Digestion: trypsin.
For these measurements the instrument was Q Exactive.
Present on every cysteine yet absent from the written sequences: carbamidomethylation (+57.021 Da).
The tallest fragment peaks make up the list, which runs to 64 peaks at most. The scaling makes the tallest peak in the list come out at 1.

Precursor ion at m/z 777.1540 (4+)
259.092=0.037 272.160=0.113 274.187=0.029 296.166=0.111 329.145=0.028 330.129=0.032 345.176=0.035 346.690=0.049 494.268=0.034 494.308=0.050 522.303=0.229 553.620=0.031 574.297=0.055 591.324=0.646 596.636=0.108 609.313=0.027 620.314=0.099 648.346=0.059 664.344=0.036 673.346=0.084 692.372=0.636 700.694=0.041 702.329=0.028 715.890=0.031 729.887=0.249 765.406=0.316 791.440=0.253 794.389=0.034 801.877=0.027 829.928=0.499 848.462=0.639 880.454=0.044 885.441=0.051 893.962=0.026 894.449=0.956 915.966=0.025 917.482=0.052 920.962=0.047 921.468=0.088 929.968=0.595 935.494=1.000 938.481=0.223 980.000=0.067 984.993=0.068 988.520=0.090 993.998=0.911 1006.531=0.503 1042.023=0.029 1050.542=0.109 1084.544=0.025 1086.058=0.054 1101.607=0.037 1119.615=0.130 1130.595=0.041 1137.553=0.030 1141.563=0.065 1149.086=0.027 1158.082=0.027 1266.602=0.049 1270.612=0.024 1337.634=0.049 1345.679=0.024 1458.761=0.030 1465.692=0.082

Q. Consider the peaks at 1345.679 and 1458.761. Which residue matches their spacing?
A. The residue mass of leucine or isoleucine (L/I) is 113.084, which matches the gap of 113.082.

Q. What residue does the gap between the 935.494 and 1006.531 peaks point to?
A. The separation is 71.037, consistent with alanine (A) at residue mass 71.037.

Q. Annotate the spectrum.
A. 274.187: y2 +VR; 494.268: y4 +GY; 591.324: y5 +P; 296.166: y5++; 692.372: y6 +T; 346.690: y6++; 848.462: y8 +GV; 935.494: y9 +S; 1006.531: y10 +A; 1119.615: y11 +L; 272.160: b3 +SLA; 522.303: b5 +IH; 791.440: b8 +PAT; 1130.595: b11 +TTH; 609.313: b12++ +S; 1345.679: b13 +Q; 673.346: b13++; 1458.761: b14 +L; 729.887: b14++; 765.406: b15++ +A; 829.928: b16++ +E; 553.620: b16+++; 894.449: b17++ +E; 596.636: b17+++; 929.968: b18++ +A; 620.314: b18+++; 993.998: b19++ +Q; 1050.542: b20++ +L; 700.694: b20+++; 1086.058: b21++ +A; 1158.082: b23++ +SG; 574.297: y5-NH3; 917.482: y9-H2O; 1101.607: y11-H2O; 980.000: y19-NH3++; 664.344: b13-H2O++; 885.441: b17-H2O++; 920.962: b18-H2O++; 984.993: b19-H2O++; 1042.023: b20-NH3++; 1149.086: b23-H2O++; 494.308: a5; 259.092: int EE; 329.145: int EAQ; 330.129: int AEE; 345.176: int SGVT; 921.468: b18-H2O++ 13C

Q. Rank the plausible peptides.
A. SLAIHPATTTHSQLAEEAQLASGVTPGYVR
Estimated confidence: confident

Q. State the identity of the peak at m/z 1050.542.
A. m/z 1050.542 is b20++: the first 20 residues (SLAIHPATTTHSQLAEEAQL), charge 2+.

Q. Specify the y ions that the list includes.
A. y2, y4, y5, y6, y8, y9, y10 and y11.